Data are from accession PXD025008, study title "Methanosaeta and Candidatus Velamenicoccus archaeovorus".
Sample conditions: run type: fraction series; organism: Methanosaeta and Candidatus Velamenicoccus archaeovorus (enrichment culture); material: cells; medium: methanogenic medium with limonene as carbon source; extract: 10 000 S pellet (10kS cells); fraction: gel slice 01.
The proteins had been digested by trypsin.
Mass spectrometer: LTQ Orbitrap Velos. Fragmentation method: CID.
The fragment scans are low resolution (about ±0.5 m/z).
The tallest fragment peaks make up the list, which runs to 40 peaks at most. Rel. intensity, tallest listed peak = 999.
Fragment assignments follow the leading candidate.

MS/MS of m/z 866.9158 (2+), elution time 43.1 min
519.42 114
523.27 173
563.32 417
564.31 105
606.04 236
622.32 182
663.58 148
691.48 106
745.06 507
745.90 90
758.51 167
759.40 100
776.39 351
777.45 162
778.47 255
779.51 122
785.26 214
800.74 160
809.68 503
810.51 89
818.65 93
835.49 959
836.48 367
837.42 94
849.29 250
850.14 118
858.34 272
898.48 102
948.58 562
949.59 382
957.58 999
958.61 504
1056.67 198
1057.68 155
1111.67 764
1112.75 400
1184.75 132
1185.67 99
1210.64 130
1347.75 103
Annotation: 523.27 b_4 | 563.32 y_4 | 564.31 y_4 13C | 606.04 y_10²⁺ | 622.32 b_5 | 663.58 y_11²⁺ | 691.48 y_5 | 745.06 y_12²⁺ | 778.47 y_6 | 779.51 y_6 13C | 785.26 b_6 | 809.68 y_13²⁺ | 835.49 y_7 | 836.48 y_7 13C | 898.48 b_7 | 948.58 y_8 | 949.59 y_8 13C | 1111.67 y_9 | 1112.75 y_9 13C | 1210.64 y_10
Best candidate: DEYDVYLGSQPYKR [0.99]
Elemental formula: C78H113N19O26
Explained intensity: 61%
Backbone bonds with an ion: 10 of 13
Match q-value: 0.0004
Measured neutral mass: 1731.817 Da
Order taken from the database: P11-R14